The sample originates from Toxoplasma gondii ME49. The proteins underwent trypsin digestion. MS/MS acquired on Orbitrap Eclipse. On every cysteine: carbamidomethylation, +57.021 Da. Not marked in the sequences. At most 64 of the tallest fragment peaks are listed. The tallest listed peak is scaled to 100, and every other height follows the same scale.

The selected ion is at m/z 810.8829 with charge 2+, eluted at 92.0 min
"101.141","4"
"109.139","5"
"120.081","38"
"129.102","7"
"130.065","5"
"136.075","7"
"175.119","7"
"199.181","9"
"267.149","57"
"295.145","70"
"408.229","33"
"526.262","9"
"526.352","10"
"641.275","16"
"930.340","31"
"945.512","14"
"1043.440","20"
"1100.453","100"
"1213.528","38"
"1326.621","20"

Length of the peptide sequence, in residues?
The peptide has 13 residues.

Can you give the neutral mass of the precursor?
The expression (m/z − 1.00728) × 2 evaluates to 1619.751 Da.

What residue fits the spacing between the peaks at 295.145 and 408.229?
The step is 113.084; leucine or isoleucine (L/I) has residue mass 113.084 and matches it.

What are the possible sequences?
FFLLGLCEGNYCK 99%

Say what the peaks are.
120.08 [imm F] | 129.10 [y1-H2O] | 136.08 [imm Y] | 267.15 [a2] | 295.15 [b2] | 408.23 [b3] | 641.28 [y5] | 930.34 [y7] | 1043.44 [y8] | 1100.45 [y9] | 1213.53 [y10] | 1326.62 [y11]

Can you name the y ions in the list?
y5, y7, y8, y9, y10 and y11.

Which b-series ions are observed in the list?
b2 and b3.